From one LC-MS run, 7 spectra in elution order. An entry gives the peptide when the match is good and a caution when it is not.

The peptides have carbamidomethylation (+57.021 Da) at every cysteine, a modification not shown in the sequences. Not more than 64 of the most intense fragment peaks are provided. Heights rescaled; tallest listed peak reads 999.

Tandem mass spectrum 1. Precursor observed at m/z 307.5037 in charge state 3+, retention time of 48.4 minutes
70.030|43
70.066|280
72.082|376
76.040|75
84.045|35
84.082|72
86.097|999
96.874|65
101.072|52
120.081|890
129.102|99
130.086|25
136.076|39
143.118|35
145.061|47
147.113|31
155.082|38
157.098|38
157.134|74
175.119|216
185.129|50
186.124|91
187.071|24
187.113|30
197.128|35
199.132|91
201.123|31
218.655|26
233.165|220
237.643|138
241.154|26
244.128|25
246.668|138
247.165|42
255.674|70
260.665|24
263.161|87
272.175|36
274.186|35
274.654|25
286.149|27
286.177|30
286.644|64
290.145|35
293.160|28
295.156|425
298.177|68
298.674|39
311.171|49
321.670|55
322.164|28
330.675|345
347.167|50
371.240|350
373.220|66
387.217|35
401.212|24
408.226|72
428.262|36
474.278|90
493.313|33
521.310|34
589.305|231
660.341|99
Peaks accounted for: no assignments
Shortlist: none found

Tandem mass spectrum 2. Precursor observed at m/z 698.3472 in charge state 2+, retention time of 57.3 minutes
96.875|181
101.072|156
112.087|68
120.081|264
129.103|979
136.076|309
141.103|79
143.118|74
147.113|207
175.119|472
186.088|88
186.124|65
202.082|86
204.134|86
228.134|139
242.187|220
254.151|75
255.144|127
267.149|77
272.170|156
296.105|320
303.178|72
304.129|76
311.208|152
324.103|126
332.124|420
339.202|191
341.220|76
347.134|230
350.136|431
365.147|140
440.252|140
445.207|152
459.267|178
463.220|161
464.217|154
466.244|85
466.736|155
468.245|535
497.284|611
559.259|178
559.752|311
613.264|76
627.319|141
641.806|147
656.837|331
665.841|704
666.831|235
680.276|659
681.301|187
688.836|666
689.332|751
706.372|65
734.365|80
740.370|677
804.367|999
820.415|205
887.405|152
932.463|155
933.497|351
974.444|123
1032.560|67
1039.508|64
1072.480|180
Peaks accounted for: no assignments
Shortlist: no reliable match

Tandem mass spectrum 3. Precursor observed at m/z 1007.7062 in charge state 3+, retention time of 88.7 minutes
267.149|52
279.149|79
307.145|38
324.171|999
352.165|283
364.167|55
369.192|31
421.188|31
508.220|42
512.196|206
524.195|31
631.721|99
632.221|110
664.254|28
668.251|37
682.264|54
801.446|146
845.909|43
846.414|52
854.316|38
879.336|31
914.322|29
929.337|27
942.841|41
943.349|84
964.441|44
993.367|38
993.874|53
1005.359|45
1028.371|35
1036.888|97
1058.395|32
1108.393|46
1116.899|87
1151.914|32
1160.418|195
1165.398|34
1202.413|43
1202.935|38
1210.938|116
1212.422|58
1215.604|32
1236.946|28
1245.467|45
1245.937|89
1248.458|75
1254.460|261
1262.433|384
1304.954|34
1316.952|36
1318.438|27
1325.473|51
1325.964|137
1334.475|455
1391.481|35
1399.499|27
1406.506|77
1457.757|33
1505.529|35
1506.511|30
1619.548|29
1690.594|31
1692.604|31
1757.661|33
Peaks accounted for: no assignments
Shortlist: unidentified

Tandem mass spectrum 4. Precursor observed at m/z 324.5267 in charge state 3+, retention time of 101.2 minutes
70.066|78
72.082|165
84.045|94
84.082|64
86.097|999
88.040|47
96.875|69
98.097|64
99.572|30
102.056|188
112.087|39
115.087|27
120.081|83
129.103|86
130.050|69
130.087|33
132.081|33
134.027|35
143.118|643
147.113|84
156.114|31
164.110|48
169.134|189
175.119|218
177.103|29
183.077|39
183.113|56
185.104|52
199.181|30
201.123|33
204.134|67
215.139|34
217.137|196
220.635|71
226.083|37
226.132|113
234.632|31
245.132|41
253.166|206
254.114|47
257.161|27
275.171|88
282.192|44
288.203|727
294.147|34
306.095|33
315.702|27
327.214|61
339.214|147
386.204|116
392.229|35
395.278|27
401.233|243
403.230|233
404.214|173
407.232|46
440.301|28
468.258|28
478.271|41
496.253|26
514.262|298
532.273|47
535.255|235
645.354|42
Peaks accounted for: no assignments
Shortlist: no reliable match

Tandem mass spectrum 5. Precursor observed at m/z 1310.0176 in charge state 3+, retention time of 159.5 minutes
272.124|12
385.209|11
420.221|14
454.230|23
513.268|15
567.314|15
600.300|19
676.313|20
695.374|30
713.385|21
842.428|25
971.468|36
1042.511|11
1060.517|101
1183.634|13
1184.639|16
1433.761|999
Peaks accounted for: no assignments
Shortlist: unidentified

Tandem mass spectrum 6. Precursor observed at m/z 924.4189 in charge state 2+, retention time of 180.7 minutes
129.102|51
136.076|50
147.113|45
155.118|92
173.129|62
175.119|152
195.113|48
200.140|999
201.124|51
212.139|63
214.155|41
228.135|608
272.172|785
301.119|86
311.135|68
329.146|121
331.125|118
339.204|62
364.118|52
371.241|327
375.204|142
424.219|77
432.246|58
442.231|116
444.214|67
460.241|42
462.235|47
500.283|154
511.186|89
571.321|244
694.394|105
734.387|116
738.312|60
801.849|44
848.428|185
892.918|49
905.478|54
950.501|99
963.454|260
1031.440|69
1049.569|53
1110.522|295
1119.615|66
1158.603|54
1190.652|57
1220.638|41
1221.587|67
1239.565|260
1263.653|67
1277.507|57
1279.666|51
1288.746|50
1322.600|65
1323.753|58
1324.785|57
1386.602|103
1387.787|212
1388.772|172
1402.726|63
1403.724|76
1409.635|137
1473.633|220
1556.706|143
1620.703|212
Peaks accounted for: no assignments
Shortlist: unidentified

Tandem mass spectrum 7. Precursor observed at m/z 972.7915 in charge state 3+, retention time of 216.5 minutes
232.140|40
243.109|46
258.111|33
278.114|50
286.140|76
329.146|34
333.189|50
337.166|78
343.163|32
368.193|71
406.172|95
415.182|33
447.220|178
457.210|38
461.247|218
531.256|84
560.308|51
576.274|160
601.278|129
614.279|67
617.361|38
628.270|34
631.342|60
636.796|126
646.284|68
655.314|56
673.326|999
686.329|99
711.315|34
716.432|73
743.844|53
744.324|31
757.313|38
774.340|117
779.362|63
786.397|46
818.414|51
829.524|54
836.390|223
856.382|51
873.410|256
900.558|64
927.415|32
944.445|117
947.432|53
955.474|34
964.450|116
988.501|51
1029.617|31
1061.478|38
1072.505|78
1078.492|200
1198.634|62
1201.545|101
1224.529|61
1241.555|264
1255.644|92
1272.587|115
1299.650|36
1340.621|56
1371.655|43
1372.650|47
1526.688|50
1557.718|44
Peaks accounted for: no assignments
Shortlist: no peptide assigned

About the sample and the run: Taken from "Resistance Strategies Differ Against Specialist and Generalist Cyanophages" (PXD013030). Experimental condition: organism: Synechococcus; treatment: cyanophage infection. enzyme=trypsin. Tandem mass spectra were obtained on Q Exactive by means of HCD fragmentation.